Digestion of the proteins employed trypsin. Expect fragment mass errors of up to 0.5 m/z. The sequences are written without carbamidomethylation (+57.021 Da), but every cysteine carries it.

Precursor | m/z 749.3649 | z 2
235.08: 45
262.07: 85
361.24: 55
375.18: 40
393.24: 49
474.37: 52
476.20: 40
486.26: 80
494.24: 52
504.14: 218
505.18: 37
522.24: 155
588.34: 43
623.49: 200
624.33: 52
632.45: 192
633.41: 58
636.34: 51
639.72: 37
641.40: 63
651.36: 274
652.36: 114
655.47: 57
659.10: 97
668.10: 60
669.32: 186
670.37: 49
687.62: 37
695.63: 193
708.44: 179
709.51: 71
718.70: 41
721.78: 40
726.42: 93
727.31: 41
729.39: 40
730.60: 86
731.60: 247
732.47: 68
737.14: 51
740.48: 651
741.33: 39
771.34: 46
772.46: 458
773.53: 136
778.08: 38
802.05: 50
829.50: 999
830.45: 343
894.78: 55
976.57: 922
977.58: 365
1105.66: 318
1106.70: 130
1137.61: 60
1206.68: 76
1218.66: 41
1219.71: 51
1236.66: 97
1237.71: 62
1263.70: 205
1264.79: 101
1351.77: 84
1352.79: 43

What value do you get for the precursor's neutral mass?
Subtract 1.00728 from the m/z and multiply the result by 2: 1496.715 Da.

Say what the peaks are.
262.07,y2 +DK
361.24,y3 +V
474.37,y4 +L
588.34,y5 +N
772.46,y7 +PS
829.50,y8 +G
976.57,y9 +F
1105.66,y10 +E
1206.68,y11 +T
1263.70,y12 +G
632.45,y12++
668.10,y13++ +A
235.08,b2 +YA
393.24,b4 +GT
522.24,b5 +E
669.32,b6 +F
726.42,b7 +G
1137.61,b11
1236.66,b12 +V
1351.77,b13 +D
623.49,y12-H2O++
659.10,y13-H2O++
375.18,b4-H2O
504.14,b5-H2O
651.36,b6-H2O
708.44,b7-H2O
1218.66,b12-H2O
1219.71,b12-NH3
494.24,a5
641.40,a6
740.48,parent-H2O++
505.18,b5-H2O isotope
652.36,b6-H2O isotope
670.37,b6 isotope
709.51,b7-H2O isotope
727.31,b7 isotope
773.53,y7 isotope
830.45,y8 isotope
977.58,y9 isotope
1106.70,y10 isotope
1237.71,b12 isotope
1264.79,y12 isotope
1352.79,b13 isotope

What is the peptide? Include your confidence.
YAGTEFGPSNLVDK
Posterior probability: 99%

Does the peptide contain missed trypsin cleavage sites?
No site was missed.

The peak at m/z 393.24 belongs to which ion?
m/z 393.24 is identified as b4, representing the first 4 residues (YAGT), charge 1+.

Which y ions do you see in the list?
y2, y3, y4, y5, y7, y8, y9, y10, y11, y12 and y13.

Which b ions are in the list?
b2, b4, b5, b6, b7, b11, b12 and b13.